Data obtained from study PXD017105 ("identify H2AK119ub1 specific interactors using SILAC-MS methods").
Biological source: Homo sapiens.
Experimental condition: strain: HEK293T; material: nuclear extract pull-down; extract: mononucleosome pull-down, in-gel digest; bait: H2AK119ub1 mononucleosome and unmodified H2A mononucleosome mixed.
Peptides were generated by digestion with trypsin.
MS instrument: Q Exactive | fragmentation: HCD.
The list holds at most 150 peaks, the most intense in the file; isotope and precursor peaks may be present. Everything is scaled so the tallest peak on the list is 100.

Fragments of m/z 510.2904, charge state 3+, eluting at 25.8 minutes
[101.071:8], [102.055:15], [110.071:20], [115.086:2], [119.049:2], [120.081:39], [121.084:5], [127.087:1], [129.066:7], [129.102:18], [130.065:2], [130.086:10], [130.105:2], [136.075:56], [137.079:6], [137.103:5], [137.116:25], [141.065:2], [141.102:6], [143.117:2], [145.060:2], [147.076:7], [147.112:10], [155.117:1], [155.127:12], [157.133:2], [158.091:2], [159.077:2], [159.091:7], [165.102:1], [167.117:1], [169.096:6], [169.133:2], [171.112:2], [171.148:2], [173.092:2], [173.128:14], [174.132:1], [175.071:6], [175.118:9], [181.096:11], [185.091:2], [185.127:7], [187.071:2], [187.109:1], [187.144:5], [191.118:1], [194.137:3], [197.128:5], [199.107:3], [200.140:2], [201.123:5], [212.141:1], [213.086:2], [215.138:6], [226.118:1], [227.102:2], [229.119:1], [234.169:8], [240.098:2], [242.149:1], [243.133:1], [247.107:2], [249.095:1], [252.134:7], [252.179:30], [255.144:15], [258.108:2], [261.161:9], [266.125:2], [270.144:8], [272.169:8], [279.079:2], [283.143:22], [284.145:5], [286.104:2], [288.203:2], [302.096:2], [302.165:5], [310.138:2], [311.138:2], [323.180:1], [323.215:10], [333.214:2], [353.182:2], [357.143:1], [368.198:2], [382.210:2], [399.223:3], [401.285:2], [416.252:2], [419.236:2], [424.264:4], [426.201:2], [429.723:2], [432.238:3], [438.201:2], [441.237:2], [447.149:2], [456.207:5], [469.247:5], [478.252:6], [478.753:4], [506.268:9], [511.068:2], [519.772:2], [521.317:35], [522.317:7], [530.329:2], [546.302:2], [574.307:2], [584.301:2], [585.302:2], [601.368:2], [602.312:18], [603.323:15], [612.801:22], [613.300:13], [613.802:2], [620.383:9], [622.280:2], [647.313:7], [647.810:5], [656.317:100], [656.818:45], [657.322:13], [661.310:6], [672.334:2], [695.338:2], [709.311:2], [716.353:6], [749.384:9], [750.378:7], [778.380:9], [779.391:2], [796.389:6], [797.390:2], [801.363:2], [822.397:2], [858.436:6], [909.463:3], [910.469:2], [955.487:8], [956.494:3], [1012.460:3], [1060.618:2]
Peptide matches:
- SSGK[Label:13C(6)15N(2)]TPETLVPTAPK[Label:13C(6)15N(2)] | 0.99
Modified residues: a heavy SILAC label on K4 and a heavy SILAC label on K15
Molecular formula: C54[13C]12H113N13[15N]4O23
Calculated monoisotopic mass: 1527.8479 Da
Error: +0.9 ppm
Bond coverage: 11 of 14
Protein: Mediator of DNA damage checkpoint protein 1 (MDC1, Q14676)
Location: 1399-1413
Organism: Homo sapiens
Stretches of unproven order: G3-K4, P6-E7
What each peak is: Imm-E 102.055; y1-18 137.116; a2 147.076; y1 155.127; b2 175.071; b5-18^2 226.118; y2-18 234.169; y2 252.179; y5^2 261.161; y3 323.215; b4 368.198; y4 424.264; b5 469.247; y5 521.317; y5+i 522.317; y6 620.383; b7 695.338; b8-18 778.380; b8 796.389; b8+i 797.390; b9 909.463; b9+i 910.469; y10 1060.618